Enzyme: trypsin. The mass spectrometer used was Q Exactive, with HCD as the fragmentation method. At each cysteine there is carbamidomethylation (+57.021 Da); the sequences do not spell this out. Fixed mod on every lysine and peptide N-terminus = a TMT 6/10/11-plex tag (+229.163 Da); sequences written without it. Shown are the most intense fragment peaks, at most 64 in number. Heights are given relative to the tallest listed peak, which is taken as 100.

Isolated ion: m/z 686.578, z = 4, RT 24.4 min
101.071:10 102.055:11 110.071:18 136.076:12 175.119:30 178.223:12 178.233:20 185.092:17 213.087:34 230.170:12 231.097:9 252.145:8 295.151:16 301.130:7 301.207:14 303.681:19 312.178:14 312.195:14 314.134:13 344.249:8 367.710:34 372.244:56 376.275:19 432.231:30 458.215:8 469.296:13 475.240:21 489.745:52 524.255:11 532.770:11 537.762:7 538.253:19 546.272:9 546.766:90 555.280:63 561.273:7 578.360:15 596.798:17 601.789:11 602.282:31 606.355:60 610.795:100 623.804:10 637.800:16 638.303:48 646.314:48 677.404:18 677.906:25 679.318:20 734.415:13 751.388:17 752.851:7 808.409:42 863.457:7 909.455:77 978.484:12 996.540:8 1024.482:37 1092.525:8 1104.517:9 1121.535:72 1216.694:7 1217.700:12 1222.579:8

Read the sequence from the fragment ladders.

Precursor m/z = 686.578, charge = 4+, neutral mass = 2742.283 Da.

y ladder from the C-terminus, baseline water + proton = 19.018:
y1 175.119: +156.101 = R
y2 312.178: +137.059 = H
y3 475.240: +163.062 = Y
y4 638.303: +163.063 = Y
y5 751.388: +113.085 = L/I
y6 808.409: +57.021 = G
y7 909.455: +101.046 = T
y8 1024.482: +115.027 = D
y9 1121.535: +97.053 = P
y10 1222.579: +101.044 = T
Beyond the last y ion, up to the whole peptide (MH+): 1520.71 = a gap that this step does not resolve

b-ion series, N-terminus onward, starting at 1.007 (a proton):
b1 301.207: +300.200 = A with the terminal +229.16
b2 372.244: +71.037 = A
b3 469.296: +97.052 = P
b4 606.355: +137.059 = H
b5 734.415: +128.060 = Q
b6 863.457: +129.042 = E
b7 978.484: +115.027 = D
b8 1092.525: +114.041 = N

The complement of y 1222.579 lies 429.19 from b 1092.525: a gap that this step does not resolve

Together the steps give AAPHQEDN<gap 429.19>TPDTGLYYHR, with each open stretch written as its mass. Each L may be isoleucine.

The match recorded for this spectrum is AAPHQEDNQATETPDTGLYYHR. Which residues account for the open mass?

Gap 429.19 -> QATE (429.186)
The peptide's calculated mass is 2742.284 Da.

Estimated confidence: near certain, 99%
Ion assignments:
- 610.795: b9++
- 546.766: b8++
- 909.455: y7
- 1121.535: y9
- 606.355: b4
- 372.244: b2
- 489.745: b7++
- 638.303: y4
- 646.314: b10++
- 808.409: y6
- 1024.482: y8
- 213.087: PD internal
- 367.710: b5++
- 602.282: b9-NH3++
- 175.119: y1
- 432.231: b6++
- 475.240: y3
- 538.253: b8-NH3++
- 303.681: b4++
- 110.071: immonium H
- 185.092: PD-CO internal
- 751.388: y5
- 637.800: b10-NH3++
- 295.151: y2-NH3
- 578.360: a4
- 301.207: b1
- 312.178: y2
- 469.296: b3
- 314.134: TPD internal
- 734.415: b5
- 230.170: intact tag
- 978.484: b7
- 136.076: immonium Y
- 102.055: immonium E
- 601.789: b9-H2O++
- 101.071: immonium Q
- 1104.517: y9-NH3
- 231.097: TE internal
- 1092.525: b8
- 1222.579: y10
- 458.215: y3-NH3
- 344.249: a2
- 863.457: b6
- 537.762: b8-H2O++
- 752.851: b12-NH3++
- 301.130: YH internal
- 561.273: y9++